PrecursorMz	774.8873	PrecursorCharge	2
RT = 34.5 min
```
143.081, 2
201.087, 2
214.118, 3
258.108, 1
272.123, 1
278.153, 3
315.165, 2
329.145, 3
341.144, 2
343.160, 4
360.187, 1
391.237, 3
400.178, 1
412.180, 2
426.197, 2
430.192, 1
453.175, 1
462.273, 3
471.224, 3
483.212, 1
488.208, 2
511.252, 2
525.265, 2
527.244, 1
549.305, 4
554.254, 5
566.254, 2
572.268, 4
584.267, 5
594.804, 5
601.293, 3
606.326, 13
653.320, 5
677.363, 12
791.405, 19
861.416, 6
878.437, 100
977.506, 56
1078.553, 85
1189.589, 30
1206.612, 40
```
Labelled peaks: y2 +MK (278.15) | y3 +I (391.24) | y4 +A (462.27) | y5 +S (549.31) | y6 +G (606.33) | y7 +A (677.36) | y8 +N (791.41) | y9 +S (878.44) | y10 +V (977.51) | y11 +T (1078.55) | y12 +Q (1206.61) | b2 +AA (143.08) | b3 +A (214.12) | b4 +E (343.16) | b5 +Q (471.22) | b6 +T (572.27) | y9-NH3 (861.42) | y12-NH3 (1189.59) | y12-H2O 2+ (594.80) | b6-H2O (554.25) | b7-H2O (653.32) | a4 (315.17) | internal AE (201.09) | internal EQ (258.11) | internal AAE (272.12) | internal AEQ (329.15) | internal AAEQ (400.18) | internal AEQT (430.19)
Rank 1: AAAEQTVSNAGSAIMK
Estimated probability: 0.99
PTMs: none
Formula: C63H109N19O24S
Calculated mass: 1547.7614 Da
Intensity explained: 94%
Backbone bonds with an ion: 13 of 15
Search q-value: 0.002
Precursor neutral mass: 1547.760 Da
Peptide ends: one end was not made by the enzyme
Stretches of unproven order: M15-K16

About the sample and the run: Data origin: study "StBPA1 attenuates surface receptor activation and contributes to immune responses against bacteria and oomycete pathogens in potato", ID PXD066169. The biological source of the sample is Solanum tuberosum. Conditions of this sample: material: recombinant protein (GST-StBPA) in vitro kinase reaction; treatment: MBP-StBAK1 kinase domain. Enzyme: trypsin. MS/MS acquired on Q Exactive.